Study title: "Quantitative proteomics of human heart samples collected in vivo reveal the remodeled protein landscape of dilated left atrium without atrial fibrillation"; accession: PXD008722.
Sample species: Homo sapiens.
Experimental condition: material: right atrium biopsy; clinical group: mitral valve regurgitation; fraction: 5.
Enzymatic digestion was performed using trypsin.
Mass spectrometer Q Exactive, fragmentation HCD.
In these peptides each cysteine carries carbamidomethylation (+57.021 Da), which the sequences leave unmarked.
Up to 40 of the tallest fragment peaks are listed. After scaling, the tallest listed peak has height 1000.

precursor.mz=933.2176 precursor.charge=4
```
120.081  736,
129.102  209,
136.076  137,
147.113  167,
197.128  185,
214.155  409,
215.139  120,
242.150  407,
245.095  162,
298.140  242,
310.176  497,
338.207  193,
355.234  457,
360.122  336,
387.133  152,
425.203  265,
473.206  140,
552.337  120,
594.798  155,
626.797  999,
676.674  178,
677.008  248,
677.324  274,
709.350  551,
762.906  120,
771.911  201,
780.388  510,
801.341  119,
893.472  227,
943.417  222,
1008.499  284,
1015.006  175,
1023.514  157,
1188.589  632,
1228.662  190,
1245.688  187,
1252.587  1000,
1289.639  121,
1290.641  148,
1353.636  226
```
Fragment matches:
147.113,y1 +K
310.176,y2 +Y
425.203,y3 +D
709.350,y6 +GNI
780.388,y7 +A
893.472,y8 +L
1008.499,y9 +D
1252.587,y11 +PM(ox)
626.797,y11^2+
1353.636,y12 +T
677.324,y12^2+
242.150,b2 +QL
355.234,b3 +L
1245.688,b11
771.911,b14^2+ +PAE
1023.514,b18^2+
129.102,y1-18
1188.589,y11-64
594.798,y11-64^2+
1289.639,y12-64
338.207,b3-17
552.337,b5-17
1228.662,b11-17
762.906,b14-18^2+
1015.006,b18-17^2+
214.155,a2
197.128,internal LT-18
215.139,internal LT
245.095,internal PM(ox)
298.140,internal PAE
360.122,internal PM(ox)D
473.206,internal PM(ox)DL
120.081,imm(F)
136.076,imm(Y)
1290.641,y12-64 M+1
Call: QLLLTQADKFSPAEVEQM(ox)FALTPM(ox)DLAGNIDYK [0.90]
Modified residues: oxidation on M18 and oxidation on M24
Theoretical neutral mass: 3728.8318 Da
Precursor error: +2.6 ppm
Cleavages seen: 14 of 32
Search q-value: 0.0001
Observed mass: 3728.841 Da
Stretches of unproven order: Q1-L2, L4-S11, P12-E14, V15-M18, F19-L21, P23-M24, G28-I30